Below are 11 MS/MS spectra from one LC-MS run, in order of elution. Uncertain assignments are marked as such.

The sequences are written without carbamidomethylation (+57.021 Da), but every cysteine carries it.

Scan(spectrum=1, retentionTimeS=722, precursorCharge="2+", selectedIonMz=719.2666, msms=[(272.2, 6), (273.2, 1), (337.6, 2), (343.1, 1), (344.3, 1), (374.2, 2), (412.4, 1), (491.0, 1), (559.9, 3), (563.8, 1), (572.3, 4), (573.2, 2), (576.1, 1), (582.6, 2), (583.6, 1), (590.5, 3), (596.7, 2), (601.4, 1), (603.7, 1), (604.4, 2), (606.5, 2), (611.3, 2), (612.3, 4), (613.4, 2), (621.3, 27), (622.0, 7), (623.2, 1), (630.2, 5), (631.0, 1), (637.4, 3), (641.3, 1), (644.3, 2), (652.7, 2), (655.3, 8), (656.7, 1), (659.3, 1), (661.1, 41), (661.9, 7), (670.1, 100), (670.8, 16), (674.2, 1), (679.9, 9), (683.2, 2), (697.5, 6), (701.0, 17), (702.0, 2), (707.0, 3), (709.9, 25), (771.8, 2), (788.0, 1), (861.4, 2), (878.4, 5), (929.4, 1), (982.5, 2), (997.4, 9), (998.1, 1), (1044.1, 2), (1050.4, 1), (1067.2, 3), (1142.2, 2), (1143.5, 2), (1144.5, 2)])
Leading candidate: no confident match

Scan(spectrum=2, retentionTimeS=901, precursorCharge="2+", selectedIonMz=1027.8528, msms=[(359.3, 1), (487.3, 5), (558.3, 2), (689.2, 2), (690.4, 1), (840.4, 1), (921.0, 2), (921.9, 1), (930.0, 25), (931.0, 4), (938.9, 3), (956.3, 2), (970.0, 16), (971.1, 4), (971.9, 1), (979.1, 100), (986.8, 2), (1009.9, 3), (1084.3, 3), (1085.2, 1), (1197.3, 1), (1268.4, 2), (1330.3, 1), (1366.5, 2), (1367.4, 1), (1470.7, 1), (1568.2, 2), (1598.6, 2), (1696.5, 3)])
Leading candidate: SGRQES[Phospho]DEDS[Phospho]DSDQPSR, 75%; S[Phospho]GRQESDEDS[Phospho]DSDQPSR, 20%
Positional isomers that this scan does not fully resolve.
Annotated peaks (best match): y4 = 487.3 | y6 = 689.2 | precursor-H3PO4(2+) = 979.1 | b9 = 1084.3 | b9+i = 1085.2 | b11-H3PO4 = 1268.4 | b11 = 1366.5 | b11+i = 1367.4 | b13-H3PO4 = 1470.7 | b14-H3PO4 = 1598.6 | b14 = 1696.5

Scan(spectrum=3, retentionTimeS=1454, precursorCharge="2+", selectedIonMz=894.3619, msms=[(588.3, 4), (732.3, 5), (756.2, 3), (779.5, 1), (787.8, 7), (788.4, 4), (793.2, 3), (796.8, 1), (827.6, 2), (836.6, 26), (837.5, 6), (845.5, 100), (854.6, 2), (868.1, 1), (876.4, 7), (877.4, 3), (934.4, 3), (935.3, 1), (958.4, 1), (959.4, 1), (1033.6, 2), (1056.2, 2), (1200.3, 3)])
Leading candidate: DSGRGDS[Phospho]VSDNGSEAVR, 85%; something else, 15%
Bond coverage: 6 of 16 | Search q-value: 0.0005
Annotated peaks: b6 = 588.3 | y7 = 732.3 | b8-H3PO4 = 756.2 | y16-H3PO4(2+) = 787.8 | y15(2+) = 793.2 | y16(2+) = 836.6 | precursor-H3PO4(2+) = 845.5 | y9 = 934.4 | y9+i = 935.3 | b10-H3PO4 = 958.4 | y10 = 1033.6 | y11 = 1200.3

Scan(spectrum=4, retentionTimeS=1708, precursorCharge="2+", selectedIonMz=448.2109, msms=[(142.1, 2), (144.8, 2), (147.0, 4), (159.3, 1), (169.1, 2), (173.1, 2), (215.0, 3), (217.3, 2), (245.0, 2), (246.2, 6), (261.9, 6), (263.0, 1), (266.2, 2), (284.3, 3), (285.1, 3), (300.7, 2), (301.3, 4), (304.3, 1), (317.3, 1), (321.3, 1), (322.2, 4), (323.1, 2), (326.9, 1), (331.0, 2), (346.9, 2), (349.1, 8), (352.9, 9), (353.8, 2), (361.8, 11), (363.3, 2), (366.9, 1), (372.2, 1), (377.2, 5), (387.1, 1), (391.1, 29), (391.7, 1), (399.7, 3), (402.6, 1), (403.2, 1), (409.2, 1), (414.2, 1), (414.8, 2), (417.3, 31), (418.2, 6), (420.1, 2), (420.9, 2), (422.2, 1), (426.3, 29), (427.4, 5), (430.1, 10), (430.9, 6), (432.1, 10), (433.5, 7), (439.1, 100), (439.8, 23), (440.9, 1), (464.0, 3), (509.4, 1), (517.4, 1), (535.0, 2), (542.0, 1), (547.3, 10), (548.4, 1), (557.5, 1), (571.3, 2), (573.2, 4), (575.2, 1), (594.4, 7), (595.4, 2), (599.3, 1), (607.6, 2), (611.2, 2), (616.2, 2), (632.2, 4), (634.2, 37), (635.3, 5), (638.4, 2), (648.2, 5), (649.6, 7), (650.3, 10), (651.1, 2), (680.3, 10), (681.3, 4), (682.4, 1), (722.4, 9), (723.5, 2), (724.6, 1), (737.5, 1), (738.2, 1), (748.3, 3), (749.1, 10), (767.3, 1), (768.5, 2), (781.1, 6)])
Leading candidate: GGFSDADVK, 95%
Bond coverage: 6 of 8 | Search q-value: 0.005
Annotated peaks: y1 = 147.0 | y2 = 246.2 | b3 = 261.9 | b4 = 349.1 | y7(2+) = 391.1 | y4 = 432.1 | precursor-H2O(2+) = 439.1 | b5 = 464.0 | y5 = 547.3 | y5+i = 548.4 | b7-H2O = 632.2 | y6 = 634.2 | y6+i = 635.3 | b7 = 650.3 | b7+i = 651.1 | b8 = 749.1

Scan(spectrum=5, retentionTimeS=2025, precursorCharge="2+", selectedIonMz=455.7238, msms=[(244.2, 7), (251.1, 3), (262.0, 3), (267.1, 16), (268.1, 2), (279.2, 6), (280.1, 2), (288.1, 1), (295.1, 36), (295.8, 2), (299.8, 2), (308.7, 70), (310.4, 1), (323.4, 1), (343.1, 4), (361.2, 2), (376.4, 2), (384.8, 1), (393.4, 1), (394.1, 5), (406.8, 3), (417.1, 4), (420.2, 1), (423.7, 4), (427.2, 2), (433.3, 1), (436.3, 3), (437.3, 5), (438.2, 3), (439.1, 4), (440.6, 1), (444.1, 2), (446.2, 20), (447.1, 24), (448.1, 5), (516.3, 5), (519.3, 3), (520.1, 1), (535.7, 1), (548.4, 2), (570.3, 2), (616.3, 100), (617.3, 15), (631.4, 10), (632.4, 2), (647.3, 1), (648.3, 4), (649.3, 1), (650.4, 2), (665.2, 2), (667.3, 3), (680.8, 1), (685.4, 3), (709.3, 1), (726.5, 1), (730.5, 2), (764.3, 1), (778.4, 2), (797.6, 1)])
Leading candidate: T[Phospho]PPPPPPK, 70%; something else, 30%
Annotated peaks: y2 = 244.2 | a2 = 251.1 | b2 = 279.2 | precursor-H2O(2+) = 447.1 | b6 = 667.3

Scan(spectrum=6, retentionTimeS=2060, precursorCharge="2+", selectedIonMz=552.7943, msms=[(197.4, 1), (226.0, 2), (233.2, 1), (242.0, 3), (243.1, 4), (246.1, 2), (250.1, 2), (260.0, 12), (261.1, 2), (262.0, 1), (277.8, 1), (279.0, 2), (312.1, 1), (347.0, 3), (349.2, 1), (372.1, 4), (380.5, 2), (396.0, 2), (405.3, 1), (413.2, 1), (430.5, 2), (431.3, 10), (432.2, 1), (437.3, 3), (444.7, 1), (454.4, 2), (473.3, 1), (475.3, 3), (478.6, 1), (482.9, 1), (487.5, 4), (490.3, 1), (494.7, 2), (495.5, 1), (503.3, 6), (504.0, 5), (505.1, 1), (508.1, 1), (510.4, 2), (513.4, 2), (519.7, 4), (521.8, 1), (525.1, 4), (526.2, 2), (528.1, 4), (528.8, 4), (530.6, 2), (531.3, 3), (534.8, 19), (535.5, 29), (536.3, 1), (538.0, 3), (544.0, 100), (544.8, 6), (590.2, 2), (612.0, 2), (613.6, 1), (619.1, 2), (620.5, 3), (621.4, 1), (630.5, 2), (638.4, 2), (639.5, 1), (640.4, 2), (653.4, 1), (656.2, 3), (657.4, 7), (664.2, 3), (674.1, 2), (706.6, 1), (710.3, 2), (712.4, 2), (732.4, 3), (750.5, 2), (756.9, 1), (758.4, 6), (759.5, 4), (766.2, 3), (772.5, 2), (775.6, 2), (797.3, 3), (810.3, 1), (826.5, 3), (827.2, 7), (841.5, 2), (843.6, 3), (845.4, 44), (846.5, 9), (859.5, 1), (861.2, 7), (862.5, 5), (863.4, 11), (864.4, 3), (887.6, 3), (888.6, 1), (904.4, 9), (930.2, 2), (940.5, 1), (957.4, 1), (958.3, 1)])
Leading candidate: MQSTLINAAR, 98%
Bond coverage: 3 of 9 | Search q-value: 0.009
Annotated peaks: b2-H2O = 242.0 | b2-NH3 = 243.1 | b2 = 260.0 | b3 = 347.0 | y4 = 431.3 | y4+i = 432.2 | precursor-H2O(2+) = 544.0 | b6-H2O = 656.2 | y7 = 758.4 | y8 = 845.4 | y8+i = 846.5

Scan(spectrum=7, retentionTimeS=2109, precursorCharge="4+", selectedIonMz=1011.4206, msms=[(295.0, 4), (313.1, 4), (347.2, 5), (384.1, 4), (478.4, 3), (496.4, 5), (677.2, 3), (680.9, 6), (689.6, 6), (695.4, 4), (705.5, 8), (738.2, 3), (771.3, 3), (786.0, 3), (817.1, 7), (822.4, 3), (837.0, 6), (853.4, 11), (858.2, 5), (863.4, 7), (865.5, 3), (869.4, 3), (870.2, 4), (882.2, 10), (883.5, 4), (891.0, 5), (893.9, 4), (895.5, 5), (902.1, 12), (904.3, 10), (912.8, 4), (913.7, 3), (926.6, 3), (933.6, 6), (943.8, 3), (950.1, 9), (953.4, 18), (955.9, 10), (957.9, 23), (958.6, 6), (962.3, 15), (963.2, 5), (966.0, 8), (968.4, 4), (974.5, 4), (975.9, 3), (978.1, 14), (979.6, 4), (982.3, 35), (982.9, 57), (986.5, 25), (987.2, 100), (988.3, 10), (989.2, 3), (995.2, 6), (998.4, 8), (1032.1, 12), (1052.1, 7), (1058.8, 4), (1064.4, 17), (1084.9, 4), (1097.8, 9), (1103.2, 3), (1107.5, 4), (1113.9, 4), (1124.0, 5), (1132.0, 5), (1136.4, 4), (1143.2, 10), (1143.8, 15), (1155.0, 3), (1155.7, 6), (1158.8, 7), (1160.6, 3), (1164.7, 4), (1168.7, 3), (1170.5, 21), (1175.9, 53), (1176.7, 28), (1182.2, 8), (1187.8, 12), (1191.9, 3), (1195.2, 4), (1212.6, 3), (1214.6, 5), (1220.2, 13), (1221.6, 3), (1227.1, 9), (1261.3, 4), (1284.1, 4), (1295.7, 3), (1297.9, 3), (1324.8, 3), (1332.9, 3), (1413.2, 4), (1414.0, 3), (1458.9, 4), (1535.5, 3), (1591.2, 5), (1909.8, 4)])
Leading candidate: unassigned

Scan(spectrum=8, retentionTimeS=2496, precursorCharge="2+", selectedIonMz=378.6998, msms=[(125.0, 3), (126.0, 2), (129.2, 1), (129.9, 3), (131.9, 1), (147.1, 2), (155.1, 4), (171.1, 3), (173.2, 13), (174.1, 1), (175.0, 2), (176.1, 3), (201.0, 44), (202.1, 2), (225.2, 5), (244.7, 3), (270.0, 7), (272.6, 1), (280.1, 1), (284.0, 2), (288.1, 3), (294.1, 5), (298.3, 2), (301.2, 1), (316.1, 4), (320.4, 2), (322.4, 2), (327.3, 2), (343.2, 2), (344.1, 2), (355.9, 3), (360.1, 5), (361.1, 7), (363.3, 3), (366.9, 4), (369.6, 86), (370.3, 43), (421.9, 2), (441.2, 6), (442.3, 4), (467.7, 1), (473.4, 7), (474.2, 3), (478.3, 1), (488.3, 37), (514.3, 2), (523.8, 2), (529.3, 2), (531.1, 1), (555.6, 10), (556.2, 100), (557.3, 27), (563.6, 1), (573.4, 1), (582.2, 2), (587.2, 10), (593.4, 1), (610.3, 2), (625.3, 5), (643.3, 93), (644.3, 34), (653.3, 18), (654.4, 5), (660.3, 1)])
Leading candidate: none found

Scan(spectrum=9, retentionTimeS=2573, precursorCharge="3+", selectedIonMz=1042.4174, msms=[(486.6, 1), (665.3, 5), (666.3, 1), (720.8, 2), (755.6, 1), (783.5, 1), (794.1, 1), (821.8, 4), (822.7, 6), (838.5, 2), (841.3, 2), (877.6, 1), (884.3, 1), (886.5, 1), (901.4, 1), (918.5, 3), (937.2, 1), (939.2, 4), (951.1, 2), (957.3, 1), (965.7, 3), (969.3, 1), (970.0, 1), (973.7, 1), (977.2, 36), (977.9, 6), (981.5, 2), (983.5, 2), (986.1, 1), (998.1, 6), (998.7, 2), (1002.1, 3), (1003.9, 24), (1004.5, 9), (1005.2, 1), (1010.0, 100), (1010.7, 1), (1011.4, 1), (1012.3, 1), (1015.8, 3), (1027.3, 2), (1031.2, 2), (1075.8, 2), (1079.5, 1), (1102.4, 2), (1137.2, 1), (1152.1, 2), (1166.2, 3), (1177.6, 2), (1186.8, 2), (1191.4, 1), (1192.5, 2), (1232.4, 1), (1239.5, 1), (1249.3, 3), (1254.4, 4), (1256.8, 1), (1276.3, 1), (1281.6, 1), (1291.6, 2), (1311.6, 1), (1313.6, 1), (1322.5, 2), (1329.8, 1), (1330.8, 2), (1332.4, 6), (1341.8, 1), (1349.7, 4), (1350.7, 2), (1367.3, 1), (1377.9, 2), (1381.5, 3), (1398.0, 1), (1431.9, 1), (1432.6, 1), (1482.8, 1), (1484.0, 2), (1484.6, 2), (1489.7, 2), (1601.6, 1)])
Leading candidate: ASATS[Phospho]LSGS[Phospho]DSETEGKQPCSDDFKDAFK, 20%; ASATS[Phospho]LS[Phospho]GSDSETEGKQPCSDDFKDAFK, 10%; ASATSLS[Phospho]GS[Phospho]DSETEGKQPCSDDFKDAFK, 10%; ASATS[Phospho]LSGSDS[Phospho]ETEGKQPCSDDFKDAFK, 10%; something else, 50%
Positional isomers that this scan does not fully resolve.
Annotated peaks (best match): y11(2+) = 665.3 | y14(2+) = 821.8 | precursor-H3PO4(3+) = 1010.0 | b19(2+) = 1027.3 | y19(2+) = 1102.4 | b25-H3PO4(2+) = 1332.4

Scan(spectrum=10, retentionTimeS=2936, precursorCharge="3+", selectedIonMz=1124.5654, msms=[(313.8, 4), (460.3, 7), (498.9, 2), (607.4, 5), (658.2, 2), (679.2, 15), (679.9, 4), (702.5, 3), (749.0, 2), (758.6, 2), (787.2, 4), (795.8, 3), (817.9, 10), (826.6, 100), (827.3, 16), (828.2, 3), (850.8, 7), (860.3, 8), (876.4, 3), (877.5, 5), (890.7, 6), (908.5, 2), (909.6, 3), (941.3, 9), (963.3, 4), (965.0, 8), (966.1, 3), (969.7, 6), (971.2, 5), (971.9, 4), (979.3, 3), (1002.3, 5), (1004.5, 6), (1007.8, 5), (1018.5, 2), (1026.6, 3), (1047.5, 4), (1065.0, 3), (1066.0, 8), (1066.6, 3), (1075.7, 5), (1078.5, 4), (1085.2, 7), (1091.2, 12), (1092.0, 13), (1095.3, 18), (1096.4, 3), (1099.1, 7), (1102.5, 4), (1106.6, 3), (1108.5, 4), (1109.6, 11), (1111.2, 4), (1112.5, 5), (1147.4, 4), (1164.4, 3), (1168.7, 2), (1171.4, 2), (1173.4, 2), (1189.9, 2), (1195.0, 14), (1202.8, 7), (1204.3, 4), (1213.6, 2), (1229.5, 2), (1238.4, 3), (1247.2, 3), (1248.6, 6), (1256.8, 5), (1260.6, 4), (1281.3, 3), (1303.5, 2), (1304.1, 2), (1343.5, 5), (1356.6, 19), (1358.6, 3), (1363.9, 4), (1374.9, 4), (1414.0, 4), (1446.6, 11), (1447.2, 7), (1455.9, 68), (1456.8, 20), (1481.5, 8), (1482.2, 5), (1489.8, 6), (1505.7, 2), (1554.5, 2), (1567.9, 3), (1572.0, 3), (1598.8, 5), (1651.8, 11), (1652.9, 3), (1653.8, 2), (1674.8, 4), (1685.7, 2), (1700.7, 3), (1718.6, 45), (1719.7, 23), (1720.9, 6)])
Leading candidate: no peptide assigned

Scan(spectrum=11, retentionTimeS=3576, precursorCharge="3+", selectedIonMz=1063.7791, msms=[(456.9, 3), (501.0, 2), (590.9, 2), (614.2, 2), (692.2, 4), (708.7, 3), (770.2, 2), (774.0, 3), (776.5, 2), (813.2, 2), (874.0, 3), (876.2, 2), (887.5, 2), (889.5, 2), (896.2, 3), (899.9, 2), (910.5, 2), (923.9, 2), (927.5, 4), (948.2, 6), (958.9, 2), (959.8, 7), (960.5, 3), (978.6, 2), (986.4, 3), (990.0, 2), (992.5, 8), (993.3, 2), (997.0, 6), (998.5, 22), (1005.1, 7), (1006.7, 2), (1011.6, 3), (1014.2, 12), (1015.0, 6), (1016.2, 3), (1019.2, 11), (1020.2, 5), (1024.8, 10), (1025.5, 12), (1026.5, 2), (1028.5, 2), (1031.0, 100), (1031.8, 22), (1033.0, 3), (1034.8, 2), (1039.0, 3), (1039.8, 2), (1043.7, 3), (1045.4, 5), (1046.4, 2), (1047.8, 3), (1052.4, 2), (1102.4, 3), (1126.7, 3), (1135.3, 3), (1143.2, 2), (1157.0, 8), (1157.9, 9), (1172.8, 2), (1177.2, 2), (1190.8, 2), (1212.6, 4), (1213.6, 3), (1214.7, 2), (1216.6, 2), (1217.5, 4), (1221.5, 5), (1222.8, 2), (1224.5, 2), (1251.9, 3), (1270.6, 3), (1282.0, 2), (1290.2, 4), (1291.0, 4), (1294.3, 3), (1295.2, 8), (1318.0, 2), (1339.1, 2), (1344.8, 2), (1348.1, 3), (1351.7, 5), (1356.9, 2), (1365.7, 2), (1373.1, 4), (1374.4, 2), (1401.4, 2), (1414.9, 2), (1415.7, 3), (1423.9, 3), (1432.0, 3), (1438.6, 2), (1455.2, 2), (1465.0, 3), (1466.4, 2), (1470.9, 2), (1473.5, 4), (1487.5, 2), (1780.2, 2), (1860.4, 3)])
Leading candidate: [Acetyl]-MSIS[Phospho]GSGCGSPNSADASNDFKELWT[Phospho]KLK, 15%; [Acetyl]-MSISGS[Phospho]GCGSPNSADASNDFKELWT[Phospho]KLK, 10%; [Acetyl]-MS[Phospho]ISGSGCGSPNSADASNDFKELWT[Phospho]KLK, 10%; [Acetyl]-MSISGSGCGS[Phospho]PNSADASNDFKELWT[Phospho]KLK, 5%; something else, 60%
Positional isomers that this scan does not fully resolve.
Annotated peaks (best match): precursor-H3PO4(3+) = 1031.0 | b11-H3PO4 = 1045.4 | b21-H3PO4(2+) = 1047.8 | b14 = 1415.7

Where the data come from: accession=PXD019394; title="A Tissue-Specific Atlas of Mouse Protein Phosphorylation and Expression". Sampled organism(s): Mus musculus. Sample conditions: run type: fraction series; material: testis; extract: phosphopeptides, SCX-IMAC enrichment; fraction: 8. Protein digestion was performed with trypsin. The instrument in this experiment was LTQ Orbitrap; ions were fragmented by CID. The fragment scans are low resolution (about ±0.5 m/z).